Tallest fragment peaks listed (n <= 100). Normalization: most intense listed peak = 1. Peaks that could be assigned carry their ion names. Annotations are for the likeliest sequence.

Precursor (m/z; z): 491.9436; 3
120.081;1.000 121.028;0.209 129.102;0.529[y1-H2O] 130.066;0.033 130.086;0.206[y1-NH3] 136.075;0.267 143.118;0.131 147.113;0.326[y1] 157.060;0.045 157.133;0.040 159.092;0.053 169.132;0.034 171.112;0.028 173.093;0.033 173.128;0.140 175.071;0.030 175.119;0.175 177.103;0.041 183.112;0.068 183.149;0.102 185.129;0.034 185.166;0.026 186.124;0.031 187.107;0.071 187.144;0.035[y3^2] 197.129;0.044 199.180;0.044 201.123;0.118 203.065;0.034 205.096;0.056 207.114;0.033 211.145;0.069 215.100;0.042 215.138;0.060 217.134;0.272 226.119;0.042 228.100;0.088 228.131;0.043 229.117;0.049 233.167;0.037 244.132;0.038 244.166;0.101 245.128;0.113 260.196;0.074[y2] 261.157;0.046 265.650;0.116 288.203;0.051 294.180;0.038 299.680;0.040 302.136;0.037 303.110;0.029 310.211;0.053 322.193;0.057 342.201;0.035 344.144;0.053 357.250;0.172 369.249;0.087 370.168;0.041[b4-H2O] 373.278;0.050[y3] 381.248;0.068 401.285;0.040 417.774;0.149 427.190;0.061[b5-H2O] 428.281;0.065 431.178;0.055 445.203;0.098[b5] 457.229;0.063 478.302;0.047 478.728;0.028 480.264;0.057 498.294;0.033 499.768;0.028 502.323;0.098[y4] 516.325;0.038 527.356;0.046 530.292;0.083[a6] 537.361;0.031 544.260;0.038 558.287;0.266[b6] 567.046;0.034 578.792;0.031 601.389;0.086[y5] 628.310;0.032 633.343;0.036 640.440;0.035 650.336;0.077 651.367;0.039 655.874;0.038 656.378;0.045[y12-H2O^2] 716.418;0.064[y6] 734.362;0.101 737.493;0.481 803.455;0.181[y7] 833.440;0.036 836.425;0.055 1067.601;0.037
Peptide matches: {"GSDKGILSDVELLK": 0.99}
Modified residues: none
Chemical formula: C64H112N16O23
Monoisotopic mass: 1472.8086 Da
Error: +0.2 ppm
Explained intensity: 26%
Order not fixed by the main ion series: G1-G5

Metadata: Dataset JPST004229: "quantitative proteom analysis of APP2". This one is from Arabidopsis thaliana. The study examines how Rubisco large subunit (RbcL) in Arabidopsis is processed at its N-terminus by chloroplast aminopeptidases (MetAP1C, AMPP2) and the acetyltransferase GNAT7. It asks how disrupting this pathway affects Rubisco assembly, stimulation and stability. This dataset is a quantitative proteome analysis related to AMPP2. Proteins were proteolysed with trypsin. Acquisition: HCD on Orbitrap Exploris 480.